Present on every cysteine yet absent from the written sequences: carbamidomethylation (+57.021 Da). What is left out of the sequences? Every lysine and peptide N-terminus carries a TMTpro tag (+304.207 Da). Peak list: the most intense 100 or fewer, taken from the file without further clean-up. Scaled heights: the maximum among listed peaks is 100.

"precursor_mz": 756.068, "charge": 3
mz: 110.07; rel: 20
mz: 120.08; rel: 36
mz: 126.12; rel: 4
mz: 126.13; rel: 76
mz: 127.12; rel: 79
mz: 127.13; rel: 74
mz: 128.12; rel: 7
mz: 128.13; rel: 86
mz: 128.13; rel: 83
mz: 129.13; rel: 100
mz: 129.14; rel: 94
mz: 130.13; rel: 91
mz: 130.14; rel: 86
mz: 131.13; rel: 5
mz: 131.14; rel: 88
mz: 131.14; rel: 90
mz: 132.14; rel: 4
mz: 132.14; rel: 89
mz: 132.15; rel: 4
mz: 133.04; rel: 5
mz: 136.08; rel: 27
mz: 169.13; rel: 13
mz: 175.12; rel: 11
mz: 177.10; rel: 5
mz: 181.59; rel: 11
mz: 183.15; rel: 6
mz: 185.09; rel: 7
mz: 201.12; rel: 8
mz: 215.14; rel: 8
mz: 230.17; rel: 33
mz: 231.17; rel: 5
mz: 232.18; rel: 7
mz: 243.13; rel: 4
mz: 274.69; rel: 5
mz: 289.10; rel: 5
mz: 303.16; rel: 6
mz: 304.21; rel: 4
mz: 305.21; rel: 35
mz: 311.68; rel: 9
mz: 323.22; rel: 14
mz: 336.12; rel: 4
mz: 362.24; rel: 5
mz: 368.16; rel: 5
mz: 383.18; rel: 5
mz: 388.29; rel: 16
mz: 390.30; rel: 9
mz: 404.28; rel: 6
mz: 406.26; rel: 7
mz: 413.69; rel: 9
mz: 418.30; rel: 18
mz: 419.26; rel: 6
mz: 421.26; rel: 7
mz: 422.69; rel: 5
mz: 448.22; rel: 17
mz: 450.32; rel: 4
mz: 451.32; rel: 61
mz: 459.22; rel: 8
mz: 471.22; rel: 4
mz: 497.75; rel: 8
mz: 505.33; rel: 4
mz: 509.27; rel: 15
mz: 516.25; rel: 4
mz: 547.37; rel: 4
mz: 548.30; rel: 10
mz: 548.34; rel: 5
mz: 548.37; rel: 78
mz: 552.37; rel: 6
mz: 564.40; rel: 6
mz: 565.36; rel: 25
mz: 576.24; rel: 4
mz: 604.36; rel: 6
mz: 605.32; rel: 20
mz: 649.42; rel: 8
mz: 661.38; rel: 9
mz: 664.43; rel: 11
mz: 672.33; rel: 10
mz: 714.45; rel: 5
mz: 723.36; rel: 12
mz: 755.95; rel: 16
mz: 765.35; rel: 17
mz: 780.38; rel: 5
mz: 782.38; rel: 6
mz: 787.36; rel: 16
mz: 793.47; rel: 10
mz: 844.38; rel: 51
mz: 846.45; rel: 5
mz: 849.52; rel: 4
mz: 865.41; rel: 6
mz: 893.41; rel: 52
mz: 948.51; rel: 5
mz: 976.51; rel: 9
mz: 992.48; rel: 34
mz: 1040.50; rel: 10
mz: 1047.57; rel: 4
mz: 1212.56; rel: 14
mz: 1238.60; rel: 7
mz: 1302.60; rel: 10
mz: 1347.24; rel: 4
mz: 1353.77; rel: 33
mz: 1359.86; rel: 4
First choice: GM[+15.9949]YDGPVFDLTTTPK
Posterior probability: 98%
Backbone bonds with an ion: 10 of 14
Source protein: Dihydropyrimidinase-related protein 3 (Dpysl3, Q62188)
Taxon: Mus musculus
Observed mass: 2265.182 Da
Order taken from the database: P6-V7, F8-D9, L10-T12
Fragment annotation: imm F = 120.08 | reporter ion = 126.12 | reporter ion = 126.13 | reporter ion = 127.12 | reporter ion = 127.13 | reporter ion = 128.12 | reporter ion = 128.13 | reporter ion = 128.13 | reporter ion = 129.13 | reporter ion = 129.14 | reporter ion = 130.13 | reporter ion = 130.14 | reporter ion = 131.13 | reporter ion = 131.14 | reporter ion = 131.14 | reporter ion = 132.14 | reporter ion = 132.14 | reporter ion = 132.15 | imm Y = 136.08 | y2^2+ = 274.69 | intact tag = 305.21 | int(YDG) = 336.12 | b1 = 362.24 | y1 = 451.32 | int(PVFD) = 459.22 | b2 = 509.27 | y2 = 548.37 | y3 = 649.42 | b3 = 672.33 | b4-64 = 723.36 | b5-64 = 780.38 | b4 = 787.36 | b5 = 844.38 | b7-64 = 976.51 | b7 = 1040.50 | b9-64 = 1238.60 | b9 = 1302.60

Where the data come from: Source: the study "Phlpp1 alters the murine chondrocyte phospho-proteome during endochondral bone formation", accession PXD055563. The sample material stems from Mus musculus. Recorded for this sample: material: chondrocytes; extract: total protein (unenriched); fraction: 05. Peptides were produced with trypsin as the protease. Mass spectrometer used: Orbitrap Fusion Lumos.